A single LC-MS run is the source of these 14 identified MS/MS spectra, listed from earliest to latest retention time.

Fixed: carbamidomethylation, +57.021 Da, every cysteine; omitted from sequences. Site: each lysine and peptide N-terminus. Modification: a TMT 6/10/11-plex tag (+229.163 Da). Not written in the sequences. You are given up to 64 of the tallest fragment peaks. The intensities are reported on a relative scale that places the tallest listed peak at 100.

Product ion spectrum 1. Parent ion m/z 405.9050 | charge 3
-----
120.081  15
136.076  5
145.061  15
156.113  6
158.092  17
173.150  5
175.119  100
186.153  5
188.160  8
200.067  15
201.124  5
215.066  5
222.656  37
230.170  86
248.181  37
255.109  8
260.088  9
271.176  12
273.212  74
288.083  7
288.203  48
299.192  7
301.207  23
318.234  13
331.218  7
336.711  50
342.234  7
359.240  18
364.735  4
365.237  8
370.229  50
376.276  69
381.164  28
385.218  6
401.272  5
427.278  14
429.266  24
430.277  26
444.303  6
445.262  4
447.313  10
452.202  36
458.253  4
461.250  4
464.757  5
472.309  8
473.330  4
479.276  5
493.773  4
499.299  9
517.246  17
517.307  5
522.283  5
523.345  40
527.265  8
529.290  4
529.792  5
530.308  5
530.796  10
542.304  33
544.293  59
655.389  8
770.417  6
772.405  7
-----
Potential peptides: {"AQDLDRIR": "99%"}
Protein's organism: Homo sapiens
Marked peaks:
175.119,y1
288.203,y2
444.303,y3
222.656,y3^2+
336.711,y5^2+
458.253,y7^2+
301.207,b1
429.266,b2
544.293,b3
772.405,b5
464.757,b6^2+
158.092,y1-NH3
271.176,y2-NH3
427.278,y3-NH3
542.304,y4-NH3
655.389,y5-NH3
770.417,y6-NH3
385.218,y6-H2O^2+
527.265,b3-NH3
273.212,a1
401.272,a2
230.170,intact tag

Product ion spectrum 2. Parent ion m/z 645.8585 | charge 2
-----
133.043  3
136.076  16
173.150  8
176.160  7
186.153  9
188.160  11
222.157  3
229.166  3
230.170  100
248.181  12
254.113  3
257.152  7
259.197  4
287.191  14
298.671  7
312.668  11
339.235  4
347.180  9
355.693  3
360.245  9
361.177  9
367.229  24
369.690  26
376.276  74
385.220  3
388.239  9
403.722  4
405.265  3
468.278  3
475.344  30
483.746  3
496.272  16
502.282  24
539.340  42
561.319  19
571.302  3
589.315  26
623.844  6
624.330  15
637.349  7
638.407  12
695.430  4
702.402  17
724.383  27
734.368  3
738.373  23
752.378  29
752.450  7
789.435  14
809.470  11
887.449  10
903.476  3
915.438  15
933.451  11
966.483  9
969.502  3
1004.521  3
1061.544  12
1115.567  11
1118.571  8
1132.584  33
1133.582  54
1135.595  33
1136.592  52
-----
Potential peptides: {"GTNSYYK": "99%"}
Protein's organism: Homo sapiens
Marked peaks:
376.276,y1
539.340,y2
702.402,y3
789.435,y4
903.476,y5
1004.521,y6
287.191,b1
388.239,b2
502.282,b3
589.315,b4
752.378,b5
915.438,b6
571.302,b4-H2O
734.368,b5-H2O
259.197,a1
360.245,a2
561.319,a4
724.383,a5
887.449,a6
637.349,precursor-NH3^2+
136.076,immonium Y
230.170,intact tag
Likely interfering peptide: HEQNIDCGGGYVK/3 at m/z 645.66, with y2 475.344, b2 496.272, b3 624.330, y3 638.407, y4 695.430, b4 738.373, y5 752.450, y6 809.470, b6 966.483, y7 969.502

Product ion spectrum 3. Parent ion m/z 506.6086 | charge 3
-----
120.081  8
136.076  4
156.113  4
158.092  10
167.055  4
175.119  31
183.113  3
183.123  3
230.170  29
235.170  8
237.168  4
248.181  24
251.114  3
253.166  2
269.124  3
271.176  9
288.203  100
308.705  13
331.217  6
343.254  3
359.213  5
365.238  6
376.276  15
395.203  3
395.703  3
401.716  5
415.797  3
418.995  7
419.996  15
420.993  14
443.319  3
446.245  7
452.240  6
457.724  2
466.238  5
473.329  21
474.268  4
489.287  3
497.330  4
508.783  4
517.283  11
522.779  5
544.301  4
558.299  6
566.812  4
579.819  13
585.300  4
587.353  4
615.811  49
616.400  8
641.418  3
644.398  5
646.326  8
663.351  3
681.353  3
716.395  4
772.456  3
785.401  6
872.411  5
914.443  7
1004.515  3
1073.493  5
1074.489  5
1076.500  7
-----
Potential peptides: {"ESAEREIADLR": "99%"}
Protein's organism: Homo sapiens
Marked peaks:
175.119,y1
288.203,y2
474.268,y4
587.353,y5
716.395,y6
359.213,b1
446.245,b2
517.283,b3
646.326,b4
401.716,b5^2+
466.238,b6^2+
522.779,b7^2+
558.299,b8^2+
615.811,b9^2+
158.092,y1-NH3
271.176,y2-NH3
785.401,b5-NH3
914.443,b6-NH3
457.724,b6-NH3^2+
663.351,b10-H2O^2+
331.217,a1
489.287,a3
230.170,intact tag

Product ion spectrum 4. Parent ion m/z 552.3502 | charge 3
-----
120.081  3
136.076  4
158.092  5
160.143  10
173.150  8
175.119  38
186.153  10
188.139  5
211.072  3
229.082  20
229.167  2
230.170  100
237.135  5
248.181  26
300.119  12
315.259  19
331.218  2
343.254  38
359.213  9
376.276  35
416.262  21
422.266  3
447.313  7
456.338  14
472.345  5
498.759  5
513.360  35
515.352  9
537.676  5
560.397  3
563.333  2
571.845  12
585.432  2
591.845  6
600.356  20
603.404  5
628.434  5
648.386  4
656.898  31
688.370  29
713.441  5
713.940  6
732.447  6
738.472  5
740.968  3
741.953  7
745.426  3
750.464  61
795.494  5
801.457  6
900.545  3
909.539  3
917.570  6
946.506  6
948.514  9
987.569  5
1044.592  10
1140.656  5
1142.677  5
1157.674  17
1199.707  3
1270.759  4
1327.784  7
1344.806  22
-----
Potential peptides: {"ILGPQGNTIKR": "99%"}
Protein's organism: Homo sapiens
Marked peaks:
175.119,y1
917.570,y6
1142.677,y8
571.845,y8^2+
1199.707,y9
600.356,y9^2+
656.898,y10^2+
343.254,b1
456.338,b2
513.360,b3
738.472,b5
795.494,b6
909.539,b7
740.968,b10^2+
158.092,y1-NH3
515.352,y2-NH3
628.434,y3-NH3
422.266,y5-NH3^2+
900.545,y6-NH3
563.333,y8-NH3^2+
591.845,y9-NH3^2+
648.386,y10-NH3^2+
732.447,b10-NH3^2+
315.259,a1
230.170,intact tag

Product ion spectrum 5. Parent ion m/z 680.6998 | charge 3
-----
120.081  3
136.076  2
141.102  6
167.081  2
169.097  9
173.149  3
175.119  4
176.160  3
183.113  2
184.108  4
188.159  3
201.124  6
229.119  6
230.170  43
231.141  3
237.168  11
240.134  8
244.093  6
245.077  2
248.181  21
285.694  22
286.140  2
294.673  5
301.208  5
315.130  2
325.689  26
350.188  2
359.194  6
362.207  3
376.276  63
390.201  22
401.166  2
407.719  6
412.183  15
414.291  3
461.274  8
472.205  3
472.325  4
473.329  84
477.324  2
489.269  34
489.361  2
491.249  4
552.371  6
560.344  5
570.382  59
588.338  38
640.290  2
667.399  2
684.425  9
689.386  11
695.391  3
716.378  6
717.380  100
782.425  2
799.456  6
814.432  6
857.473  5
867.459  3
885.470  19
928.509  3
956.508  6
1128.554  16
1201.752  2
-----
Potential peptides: {"CVVEPAAGDLDNPPK": "99%"}
Protein's organism: Homo sapiens
Marked peaks:
376.276,y1
473.329,y2
237.168,y2^2+
570.382,y3
285.694,y3^2+
684.425,y4
799.456,y5
390.201,b1
489.269,b2
588.338,b3
717.380,b4
814.432,b5
885.470,b6
956.508,b7
1128.554,b9
552.371,y3-H2O
667.399,y4-NH3
782.425,y5-NH3
867.459,b6-H2O
362.207,a1
461.274,a2
560.344,a3
689.386,a4
857.473,a6
928.509,a7
141.102,PA-CO internal
169.097,PA internal
201.124,VE-CO internal
229.119,VE internal
240.134,PAA internal
244.093,AGD internal
286.140,GDL internal
315.130,AAGD internal
401.166,GDLD internal
412.183,PAAGD internal
230.170,intact tag

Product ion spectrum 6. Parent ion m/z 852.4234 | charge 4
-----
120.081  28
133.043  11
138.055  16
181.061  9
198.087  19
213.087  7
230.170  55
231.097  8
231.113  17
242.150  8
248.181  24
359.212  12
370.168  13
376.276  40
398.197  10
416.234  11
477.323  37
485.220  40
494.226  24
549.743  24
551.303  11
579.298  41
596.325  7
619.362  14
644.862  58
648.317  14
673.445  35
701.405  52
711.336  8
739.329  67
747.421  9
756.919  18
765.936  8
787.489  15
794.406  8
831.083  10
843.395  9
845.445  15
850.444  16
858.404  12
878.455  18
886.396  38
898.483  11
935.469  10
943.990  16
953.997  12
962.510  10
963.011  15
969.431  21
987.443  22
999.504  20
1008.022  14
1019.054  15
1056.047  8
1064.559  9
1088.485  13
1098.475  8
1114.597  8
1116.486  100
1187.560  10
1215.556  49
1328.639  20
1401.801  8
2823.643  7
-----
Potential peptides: {"EGYCFTEVLQNM[Oxidation]CQIGSSNRNPVTK": "99%"}
Protein's organism: Homo sapiens
Marked peaks:
376.276,y1
477.323,y2
673.445,y4
787.489,y5
644.862,y10^2+
1401.801,y11
701.405,y11^2+
845.445,y13^2+
359.212,b1
416.234,b2
579.298,b3
739.329,b4
886.396,b5
987.443,b6
1116.486,b7
1215.556,b8
1328.639,b9
756.919,y12-NH3^2+
969.431,b6-H2O
1098.475,b7-H2O
551.303,a3
711.336,a4
858.404,a5
1088.485,a7
1187.560,a8
213.087,TE-H2O internal
231.097,TE internal
242.150,LQ internal
120.081,immonium F
133.043,immonium C(cam)
230.170,intact tag

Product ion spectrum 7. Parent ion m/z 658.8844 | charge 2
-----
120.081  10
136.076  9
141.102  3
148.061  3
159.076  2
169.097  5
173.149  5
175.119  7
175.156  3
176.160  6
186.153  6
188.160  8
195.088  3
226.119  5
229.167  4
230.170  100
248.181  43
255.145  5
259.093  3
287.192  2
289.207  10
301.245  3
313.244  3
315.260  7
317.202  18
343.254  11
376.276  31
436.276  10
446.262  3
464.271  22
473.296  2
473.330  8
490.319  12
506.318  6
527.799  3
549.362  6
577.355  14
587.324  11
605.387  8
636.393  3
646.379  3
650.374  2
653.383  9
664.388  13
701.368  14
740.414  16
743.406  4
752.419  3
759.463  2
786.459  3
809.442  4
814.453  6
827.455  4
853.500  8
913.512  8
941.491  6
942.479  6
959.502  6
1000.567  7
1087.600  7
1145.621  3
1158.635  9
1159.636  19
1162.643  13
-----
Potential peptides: {"SFLSYNK": "99%"}
Protein's organism: Homo sapiens
Marked peaks:
376.276,y1
490.319,y2
653.383,y3
740.414,y4
853.500,y5
1000.567,y6
317.202,b1
464.271,b2
577.355,b3
664.388,b4
827.455,b5
941.491,b6
473.296,y2-NH3
446.262,b2-H2O
646.379,b4-H2O
809.442,b5-H2O
289.207,a1
436.276,a2
549.362,a3
636.393,a4
650.374,precursor-NH3^2+
120.081,immonium F
136.076,immonium Y
230.170,intact tag

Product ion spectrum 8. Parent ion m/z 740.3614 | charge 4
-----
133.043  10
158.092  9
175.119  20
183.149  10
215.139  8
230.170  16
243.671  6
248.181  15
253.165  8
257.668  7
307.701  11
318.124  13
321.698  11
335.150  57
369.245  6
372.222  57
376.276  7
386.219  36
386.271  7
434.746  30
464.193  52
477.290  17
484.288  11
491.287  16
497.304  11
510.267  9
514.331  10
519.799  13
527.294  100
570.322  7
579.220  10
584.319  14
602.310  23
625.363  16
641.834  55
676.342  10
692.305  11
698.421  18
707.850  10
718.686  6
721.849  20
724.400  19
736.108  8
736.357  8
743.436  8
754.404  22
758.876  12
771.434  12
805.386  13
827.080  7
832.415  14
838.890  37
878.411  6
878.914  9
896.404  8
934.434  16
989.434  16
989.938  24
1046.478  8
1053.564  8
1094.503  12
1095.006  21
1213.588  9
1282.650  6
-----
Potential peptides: {"RQQEPLGEDCPSELREIIDECR": "99%"}
Protein's organism: Homo sapiens
Marked peaks:
175.119,y1
335.150,y2
464.193,y3
579.220,y4
692.305,y5
805.386,y6
934.434,y7
602.310,y9^2+
758.876,y12^2+
838.890,y13^2+
896.404,y14^2+
989.434,y16^2+
1094.503,y18^2+
386.271,b1
514.331,b2
257.668,b2^2+
321.698,b3^2+
771.434,b4
386.219,b4^2+
434.746,b5^2+
491.287,b6^2+
519.799,b7^2+
584.319,b8^2+
1282.650,b9
641.834,b9^2+
721.849,b10^2+
878.411,b13^2+
718.686,b16^3+
832.415,b19^3+
158.092,y1-NH3
318.124,y2-NH3
497.304,b2-NH3
625.363,b3-NH3
754.404,b4-NH3
743.436,a4
736.108,precursor-NH3^4+
133.043,immonium C(cam)
230.170,intact tag
736.357,precursor-NH3^4+ iso1
878.914,b13^2+ iso1
989.938,y16^2+ iso1
1095.006,y18^2+ iso1

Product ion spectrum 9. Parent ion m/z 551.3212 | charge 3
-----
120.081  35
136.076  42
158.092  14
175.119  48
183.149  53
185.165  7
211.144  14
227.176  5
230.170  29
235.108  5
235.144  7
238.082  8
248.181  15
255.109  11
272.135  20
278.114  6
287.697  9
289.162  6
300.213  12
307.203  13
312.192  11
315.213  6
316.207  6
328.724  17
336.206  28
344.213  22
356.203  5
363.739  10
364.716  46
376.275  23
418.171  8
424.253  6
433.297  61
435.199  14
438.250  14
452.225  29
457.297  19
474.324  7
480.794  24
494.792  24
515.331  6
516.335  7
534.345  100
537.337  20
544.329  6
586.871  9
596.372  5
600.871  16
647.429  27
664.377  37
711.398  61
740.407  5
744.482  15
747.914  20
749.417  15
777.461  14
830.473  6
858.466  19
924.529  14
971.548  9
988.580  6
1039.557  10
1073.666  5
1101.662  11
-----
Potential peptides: {"NLRDFLLVYNR": "99%"}
Protein's organism: Homo sapiens
Marked peaks:
175.119,y1
289.162,y2
452.225,y3
664.377,y5
777.461,y6
924.529,y7
1039.557,y8
344.213,b1
457.297,b2
307.203,b3^2+
364.716,b4^2+
438.250,b5^2+
988.580,b6
494.792,b6^2+
1101.662,b7
600.871,b8^2+
158.092,y1-NH3
272.135,y2-NH3
435.199,y3-NH3
596.372,b3-NH3
711.398,b4-NH3
356.203,b4-NH3^2+
858.466,b5-NH3
971.548,b6-NH3
1073.666,a7
227.176,LL internal
278.114,YN internal
120.081,immonium F
136.076,immonium Y
230.170,intact tag

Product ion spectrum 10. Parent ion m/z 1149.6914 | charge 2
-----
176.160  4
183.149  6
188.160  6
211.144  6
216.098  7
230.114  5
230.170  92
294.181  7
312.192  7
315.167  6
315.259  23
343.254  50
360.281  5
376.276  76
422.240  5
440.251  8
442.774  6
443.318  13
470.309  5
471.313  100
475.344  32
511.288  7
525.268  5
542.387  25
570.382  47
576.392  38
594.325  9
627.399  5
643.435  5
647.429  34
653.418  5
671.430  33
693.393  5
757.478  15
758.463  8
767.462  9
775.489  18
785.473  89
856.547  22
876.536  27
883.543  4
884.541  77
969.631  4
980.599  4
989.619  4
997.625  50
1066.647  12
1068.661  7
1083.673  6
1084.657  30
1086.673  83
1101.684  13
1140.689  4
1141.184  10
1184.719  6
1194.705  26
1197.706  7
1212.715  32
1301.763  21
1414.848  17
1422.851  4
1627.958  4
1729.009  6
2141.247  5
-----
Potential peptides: {"LQVTNVLSQPLTQATVK": "99%"}
Protein's organism: Homo sapiens
Marked peaks:
376.276,y1
475.344,y2
576.392,y3
647.429,y4
775.489,y5
876.536,y6
989.619,y7
1086.673,y8
1301.763,y10
1414.848,y11
1627.958,y13
1729.009,y14
343.254,b1
471.313,b2
570.382,b3
671.430,b4
785.473,b5
884.541,b6
997.625,b7
1084.657,b8
1212.715,b9
1422.851,b11
757.478,y5-H2O
758.463,y5-NH3
1068.661,y8-H2O
1197.706,y9-NH3
653.418,b4-H2O
767.462,b5-H2O
980.599,b7-NH3
1066.647,b8-H2O
1194.705,b9-H2O
315.259,a1
443.318,a2
542.387,a3
643.435,a4
856.547,a6
969.631,a7
1184.719,a9
1140.689,precursor-H2O^2+
1141.184,precursor-NH3^2+
183.149,PL-CO internal
211.144,PL internal
216.098,TN internal
230.114,TQ internal
294.181,PLT-H2O internal
312.192,PLT internal
315.167,VTN internal
440.251,QPLT internal
511.288,PLTQA internal
230.170,intact tag

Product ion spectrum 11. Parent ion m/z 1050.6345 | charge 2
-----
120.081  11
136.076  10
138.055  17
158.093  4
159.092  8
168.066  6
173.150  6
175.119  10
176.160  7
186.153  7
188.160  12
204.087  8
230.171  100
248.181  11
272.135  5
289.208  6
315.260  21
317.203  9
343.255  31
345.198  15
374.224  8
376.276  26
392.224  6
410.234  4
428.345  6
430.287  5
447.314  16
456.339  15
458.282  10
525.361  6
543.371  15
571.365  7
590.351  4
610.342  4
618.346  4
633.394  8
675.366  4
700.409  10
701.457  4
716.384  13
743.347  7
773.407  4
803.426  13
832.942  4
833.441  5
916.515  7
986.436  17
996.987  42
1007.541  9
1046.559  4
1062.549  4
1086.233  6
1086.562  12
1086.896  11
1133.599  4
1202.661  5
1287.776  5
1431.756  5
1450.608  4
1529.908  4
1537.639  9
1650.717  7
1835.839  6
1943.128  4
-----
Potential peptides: {"DILEIGAQWSILRK": "90%"}
Protein's organism: Homo sapiens
Marked peaks:
376.276,y1
1287.776,y9
1529.908,y11
345.198,b1
458.282,b2
571.365,b3
700.409,b4
317.203,a1
430.287,a2
543.371,a3
159.092,immonium W
230.171,intact tag

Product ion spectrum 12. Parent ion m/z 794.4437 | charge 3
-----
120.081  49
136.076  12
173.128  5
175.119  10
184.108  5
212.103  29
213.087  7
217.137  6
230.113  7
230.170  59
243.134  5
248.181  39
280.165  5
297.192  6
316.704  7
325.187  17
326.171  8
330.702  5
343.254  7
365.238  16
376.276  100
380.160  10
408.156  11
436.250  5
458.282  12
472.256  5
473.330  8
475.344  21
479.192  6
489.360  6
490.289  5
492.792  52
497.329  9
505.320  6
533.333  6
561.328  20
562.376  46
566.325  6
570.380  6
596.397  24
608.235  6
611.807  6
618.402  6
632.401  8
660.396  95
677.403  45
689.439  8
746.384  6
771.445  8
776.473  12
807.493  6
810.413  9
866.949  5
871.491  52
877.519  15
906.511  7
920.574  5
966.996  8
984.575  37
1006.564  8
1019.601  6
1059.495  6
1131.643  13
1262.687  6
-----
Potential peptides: {"LM[Oxidation]AVPNLFMLETVDSVK": "99%"}
Protein's organism: Homo sapiens
Marked peaks:
376.276,y1
475.344,y2
562.376,y3
677.403,y4
776.473,y5
877.519,y6
1006.564,y7
343.254,b1
490.289,b2
561.328,b3
660.396,b4
871.491,b6
984.575,b7
1131.643,b8
1262.687,b9
497.329,b3-CH4SO
596.397,b4-CH4SO
807.493,b6-CH4SO
920.574,b7-CH4SO
533.333,a3
632.401,a4
184.108,PN-CO internal
212.103,PN internal
243.134,LE internal
325.187,PNL internal
472.256,PNLF internal
120.081,immonium F
230.170,intact tag

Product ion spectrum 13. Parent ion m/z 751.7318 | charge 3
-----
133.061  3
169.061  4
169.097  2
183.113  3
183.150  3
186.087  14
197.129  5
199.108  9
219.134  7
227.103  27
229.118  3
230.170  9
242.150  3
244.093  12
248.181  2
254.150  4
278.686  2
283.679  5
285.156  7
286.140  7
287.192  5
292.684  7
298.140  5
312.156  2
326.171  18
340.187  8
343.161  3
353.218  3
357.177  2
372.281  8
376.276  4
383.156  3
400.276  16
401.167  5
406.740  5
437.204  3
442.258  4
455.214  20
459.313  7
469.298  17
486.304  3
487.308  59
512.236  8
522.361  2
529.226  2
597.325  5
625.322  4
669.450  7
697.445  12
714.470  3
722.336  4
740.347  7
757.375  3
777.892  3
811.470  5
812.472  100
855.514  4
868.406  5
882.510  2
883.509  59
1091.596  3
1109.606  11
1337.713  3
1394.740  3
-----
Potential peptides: {"GLSPLDAPELDGLDQVGQIS": "99%"}
Protein's organism: Homo sapiens
Marked peaks:
219.134,y2
287.192,b1
400.276,b2
487.308,b3
697.445,b5
812.472,b6
883.509,b7
1109.606,b9
1337.713,b11
1394.740,b12
469.298,b3-H2O
1091.596,b9-H2O
372.281,a2
459.313,a3
669.450,a5
855.514,a7
169.097,AP internal
186.087,GQ internal
199.108,PE-CO internal
227.103,PE internal
229.118,LD internal
242.150,QI internal
244.093,DQ internal
285.156,QVG internal
286.140,LDG internal
298.140,APE internal
326.171,PLD internal
340.187,PEL internal
343.161,DQV internal
357.177,LDQ internal
401.167,DGLD internal
455.214,PELD internal
512.236,PELDG internal
625.322,PELDGL internal
230.170,intact tag

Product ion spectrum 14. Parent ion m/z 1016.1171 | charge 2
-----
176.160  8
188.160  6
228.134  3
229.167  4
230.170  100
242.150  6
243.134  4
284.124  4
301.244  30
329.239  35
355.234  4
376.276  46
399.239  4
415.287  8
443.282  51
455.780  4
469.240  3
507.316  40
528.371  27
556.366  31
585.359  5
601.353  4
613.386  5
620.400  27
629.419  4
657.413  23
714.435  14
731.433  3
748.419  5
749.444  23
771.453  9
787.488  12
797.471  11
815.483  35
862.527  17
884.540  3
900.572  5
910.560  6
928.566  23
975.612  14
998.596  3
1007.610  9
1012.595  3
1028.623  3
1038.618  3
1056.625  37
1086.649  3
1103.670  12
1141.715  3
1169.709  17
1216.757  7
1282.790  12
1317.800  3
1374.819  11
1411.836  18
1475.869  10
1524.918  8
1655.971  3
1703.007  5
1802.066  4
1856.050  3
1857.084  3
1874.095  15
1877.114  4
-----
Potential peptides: {"VNLTGTIQLLEIMK": "99%"}
Protein's organism: Homo sapiens
Marked peaks:
376.276,y1
507.316,y2
620.400,y3
749.444,y4
862.527,y5
975.612,y6
1103.670,y7
1216.757,y8
1317.800,y9
1374.819,y10
1475.869,y11
1703.007,y13
329.239,b1
443.282,b2
556.366,b3
657.413,b4
714.435,b5
815.483,b6
928.566,b7
1056.625,b8
1169.709,b9
1282.790,b10
1411.836,b11
1524.918,b12
1655.971,b13
731.433,y4-H2O
1086.649,y7-NH3
797.471,b6-H2O
910.560,b7-H2O
1038.618,b8-H2O
301.244,a1
415.287,a2
528.371,a3
629.419,a4
787.488,a6
900.572,a7
1028.623,a8
1141.715,a9
1007.610,precursor-NH3^2+
228.134,NL internal
242.150,IQ internal
243.134,LE internal
355.234,IQL internal
230.170,intact tag

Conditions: Organism: Homo sapiens. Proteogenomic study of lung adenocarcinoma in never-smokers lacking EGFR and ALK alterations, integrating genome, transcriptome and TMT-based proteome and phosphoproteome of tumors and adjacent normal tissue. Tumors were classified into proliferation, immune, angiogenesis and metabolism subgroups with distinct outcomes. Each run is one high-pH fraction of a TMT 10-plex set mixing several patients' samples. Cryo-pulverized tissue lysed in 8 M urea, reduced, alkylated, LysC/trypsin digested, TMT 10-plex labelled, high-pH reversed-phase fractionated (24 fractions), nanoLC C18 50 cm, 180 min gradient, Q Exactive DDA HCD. Sample details: material: lung tissue; clinical group: never-smoker lung adenocarcinoma without EGFR or ALK alteration; extract: tryptic peptides, high-pH reversed-phase fraction, global proteome; fraction: 1. The enzyme used for digestion was trypsin. Instrument: Q Exactive (fragmentation by HCD).